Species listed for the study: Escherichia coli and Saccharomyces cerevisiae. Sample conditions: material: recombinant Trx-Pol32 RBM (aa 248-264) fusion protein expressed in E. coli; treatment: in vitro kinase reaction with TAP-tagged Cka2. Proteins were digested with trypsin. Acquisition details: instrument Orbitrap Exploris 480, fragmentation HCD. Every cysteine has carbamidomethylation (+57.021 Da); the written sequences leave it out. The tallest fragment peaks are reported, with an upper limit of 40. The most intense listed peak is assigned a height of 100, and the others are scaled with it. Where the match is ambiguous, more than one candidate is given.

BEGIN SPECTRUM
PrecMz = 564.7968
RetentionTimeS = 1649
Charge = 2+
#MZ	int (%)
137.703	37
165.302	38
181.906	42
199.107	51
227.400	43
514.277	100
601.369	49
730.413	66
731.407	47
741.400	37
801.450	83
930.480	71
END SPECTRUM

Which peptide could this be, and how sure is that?
1) TPEAEEIIAR (confidence 0.99)

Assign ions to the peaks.
| m/z | ion |
|---|---|
| 601.369 | y_5 |
| 730.413 | y_6 |
| 801.450 | y_7 |
| 514.277 | y_9++ |
| 199.107 | b_2 |

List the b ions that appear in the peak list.
b2.

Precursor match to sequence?
m/z (calc) = 564.7984; error = -2.8 ppm.

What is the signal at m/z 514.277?
Assignment for m/z 514.277: y_9++, i.e. the last 9 residues (PEAEEIIAR), charge 2+.

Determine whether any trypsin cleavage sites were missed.
No missed cleavages.